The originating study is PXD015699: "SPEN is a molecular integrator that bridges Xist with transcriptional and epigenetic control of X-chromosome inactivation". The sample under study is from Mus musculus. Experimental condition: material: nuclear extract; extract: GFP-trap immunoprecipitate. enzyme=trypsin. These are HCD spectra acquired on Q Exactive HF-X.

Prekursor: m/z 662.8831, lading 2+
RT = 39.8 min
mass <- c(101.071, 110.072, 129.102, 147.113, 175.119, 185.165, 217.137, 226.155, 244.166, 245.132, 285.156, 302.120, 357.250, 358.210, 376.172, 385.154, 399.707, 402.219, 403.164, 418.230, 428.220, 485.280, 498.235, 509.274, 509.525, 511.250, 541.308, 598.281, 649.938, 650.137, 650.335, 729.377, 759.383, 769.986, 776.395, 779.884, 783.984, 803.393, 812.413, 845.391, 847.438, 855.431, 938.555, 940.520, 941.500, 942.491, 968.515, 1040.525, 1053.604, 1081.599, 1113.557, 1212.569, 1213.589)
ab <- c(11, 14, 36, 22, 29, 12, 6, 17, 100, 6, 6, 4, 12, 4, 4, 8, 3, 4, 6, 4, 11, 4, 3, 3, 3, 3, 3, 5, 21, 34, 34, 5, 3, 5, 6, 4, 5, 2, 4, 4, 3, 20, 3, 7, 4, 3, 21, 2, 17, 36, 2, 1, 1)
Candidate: RAEALEQGILPK - secure, 99%
Mods: none
Calculated mass: 1323.7510 Da
Share of listed intensity explained: 51%
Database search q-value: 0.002
Protein: Cyclin-dependent kinase 7 (Cdk7, Q03147)
Location: 331-342
Neutral mass: 1323.752 Da
Order not fixed by the main ion series: R1-L5, E6-Q7
Ions assigned: 101.071 imm. Q; 129.102 y1-H2O; 147.113 y1; 226.155 y2-H2O; 244.166 y2; 357.250 y3; 399.707 b7^2+; 541.308 b5; 855.431 b8; 940.520 a9; 968.515 b9; 1053.604 a10; 1081.599 b10